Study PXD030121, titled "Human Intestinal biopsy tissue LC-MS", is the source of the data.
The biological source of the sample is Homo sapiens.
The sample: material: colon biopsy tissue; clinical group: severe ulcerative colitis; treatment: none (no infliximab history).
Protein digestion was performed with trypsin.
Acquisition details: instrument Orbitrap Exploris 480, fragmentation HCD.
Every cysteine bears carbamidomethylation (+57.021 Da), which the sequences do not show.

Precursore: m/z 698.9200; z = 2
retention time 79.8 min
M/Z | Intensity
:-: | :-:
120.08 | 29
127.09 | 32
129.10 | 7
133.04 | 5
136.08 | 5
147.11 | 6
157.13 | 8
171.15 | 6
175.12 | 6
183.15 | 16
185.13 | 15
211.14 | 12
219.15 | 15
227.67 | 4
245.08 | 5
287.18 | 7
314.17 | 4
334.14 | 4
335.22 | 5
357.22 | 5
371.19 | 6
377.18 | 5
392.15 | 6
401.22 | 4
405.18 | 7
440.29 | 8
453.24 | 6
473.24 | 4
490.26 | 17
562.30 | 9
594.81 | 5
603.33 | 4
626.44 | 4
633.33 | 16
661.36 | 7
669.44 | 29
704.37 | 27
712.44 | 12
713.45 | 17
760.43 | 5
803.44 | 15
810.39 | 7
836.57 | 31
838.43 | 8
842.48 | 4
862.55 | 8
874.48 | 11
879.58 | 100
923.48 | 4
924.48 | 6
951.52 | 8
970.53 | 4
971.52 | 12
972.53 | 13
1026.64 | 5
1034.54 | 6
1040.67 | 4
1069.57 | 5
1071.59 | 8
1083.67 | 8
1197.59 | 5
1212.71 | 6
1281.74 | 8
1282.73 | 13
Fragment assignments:
y1 +R 175.12
y5 669.44
y7 +PL 879.58
y7++ 440.29
y8 +F 1026.64
y9 +G 1083.67
y10 +E 1212.71
b2 +LA 185.13
b3 +E 314.17
b4 +G 371.19
y7-NH3 862.55
a2 157.13
internal AEGF 405.18
immonium F 120.08
Assignment: LAEGFPLPLLK[+43.0058]R (prob. 0.85)
Intensity explained: 34% | Source protein: Lipopolysaccharide-binding protein (LBP, P18428) | Protein positions: 444-455 | Order taken from the database: L1-A2, P6-L7, P8-K11